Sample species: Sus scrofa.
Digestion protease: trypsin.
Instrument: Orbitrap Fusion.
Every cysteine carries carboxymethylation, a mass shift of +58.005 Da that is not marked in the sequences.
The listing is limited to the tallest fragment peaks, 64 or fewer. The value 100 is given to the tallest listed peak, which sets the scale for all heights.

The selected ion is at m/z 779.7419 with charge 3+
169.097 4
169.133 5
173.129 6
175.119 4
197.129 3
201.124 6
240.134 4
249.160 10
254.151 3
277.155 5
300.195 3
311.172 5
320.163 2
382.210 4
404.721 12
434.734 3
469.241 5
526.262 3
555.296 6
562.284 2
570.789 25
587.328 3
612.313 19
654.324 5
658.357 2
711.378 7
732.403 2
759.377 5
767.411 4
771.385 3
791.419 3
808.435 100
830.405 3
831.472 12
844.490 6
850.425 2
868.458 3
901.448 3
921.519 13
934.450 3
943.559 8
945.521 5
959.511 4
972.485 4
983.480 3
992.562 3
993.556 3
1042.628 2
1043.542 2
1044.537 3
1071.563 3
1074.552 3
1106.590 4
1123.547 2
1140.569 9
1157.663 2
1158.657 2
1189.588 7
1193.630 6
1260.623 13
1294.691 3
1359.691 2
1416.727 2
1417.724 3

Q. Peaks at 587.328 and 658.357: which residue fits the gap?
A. With a residue mass of 71.037, alanine (A) matches the gap of 71.029.

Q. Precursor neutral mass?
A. Multiplying (m/z − 1.00728) by 3 gives a neutral mass of 2336.204 Da.

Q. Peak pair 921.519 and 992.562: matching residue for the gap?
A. That is a gap of 71.043, so it matches alanine (A) (residue mass 71.037).

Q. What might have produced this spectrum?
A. LYPAAAASGQLTSNALPVGPGPER
How sure: 99%

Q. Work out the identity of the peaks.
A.
internal PA: 169.10
internal PV-CO: 169.13
y1: 175.12
internal PV: 197.13
internal PAA: 240.13
a2: 249.16
internal PVG: 254.15
b2: 277.16
internal PAAA: 311.17
internal PAAAA: 382.21
y8^2: 404.72
internal PAAAAS: 469.24
y5: 555.30
b6: 587.33
y6: 612.31
b7: 658.36
y7: 711.38
y8-NH3: 791.42
y8: 808.44
y9: 921.52
y10: 992.56
b11: 1043.54
y11: 1106.59
y12: 1193.63
y13: 1294.69
b15: 1416.73
b15 isotope: 1417.72

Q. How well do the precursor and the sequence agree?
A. A theoretical m/z of 779.7448 puts the error at -3.7 ppm.

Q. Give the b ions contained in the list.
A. b2, b6, b7, b11 and b15.